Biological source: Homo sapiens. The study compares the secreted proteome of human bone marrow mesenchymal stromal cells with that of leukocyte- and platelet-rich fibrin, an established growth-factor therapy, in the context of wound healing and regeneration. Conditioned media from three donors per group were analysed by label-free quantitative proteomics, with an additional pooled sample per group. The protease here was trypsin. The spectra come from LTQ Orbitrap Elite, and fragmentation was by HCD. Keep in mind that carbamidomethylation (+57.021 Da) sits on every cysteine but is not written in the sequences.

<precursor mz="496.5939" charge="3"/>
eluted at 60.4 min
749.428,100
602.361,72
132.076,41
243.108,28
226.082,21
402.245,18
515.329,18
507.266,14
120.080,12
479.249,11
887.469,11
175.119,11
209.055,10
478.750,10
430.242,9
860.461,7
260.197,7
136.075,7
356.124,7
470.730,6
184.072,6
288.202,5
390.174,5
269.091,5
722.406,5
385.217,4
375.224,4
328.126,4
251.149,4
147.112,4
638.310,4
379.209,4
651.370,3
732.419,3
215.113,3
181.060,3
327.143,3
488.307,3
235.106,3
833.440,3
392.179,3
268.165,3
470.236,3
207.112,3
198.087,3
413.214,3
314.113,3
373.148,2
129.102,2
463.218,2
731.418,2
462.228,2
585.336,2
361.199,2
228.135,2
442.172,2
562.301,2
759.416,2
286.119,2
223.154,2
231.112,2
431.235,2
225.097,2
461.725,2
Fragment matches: 129.102 y1-H2O, 136.075 imm Y, 147.112 y1, 223.154 a2, 251.149 b2, 260.197 y2, 361.199 b3-H2O, 375.224 y3, 379.209 b3, 413.214 y11^3, 488.307 y4, 507.266 b5, 638.310 b6, 651.370 y5, 722.406 y6, 833.440 y7-NH3
First choice: HLQAGMQAYIDIK
Reliability: 0.90
Other contenders: -
Modifications: none; Molecular formula: C66H106N18O19S; Calculated monoisotopic mass: 1486.7602 Da; Error: -0.2 ppm; Species: Homo sapiens
Looks chimeric with: NQFSLNLR (2+), giving 175.119 y1, 243.108 b2, 288.202 y2, 390.174 b3, 402.245 y3, 515.329 y4, 602.361 y5, 749.428 y6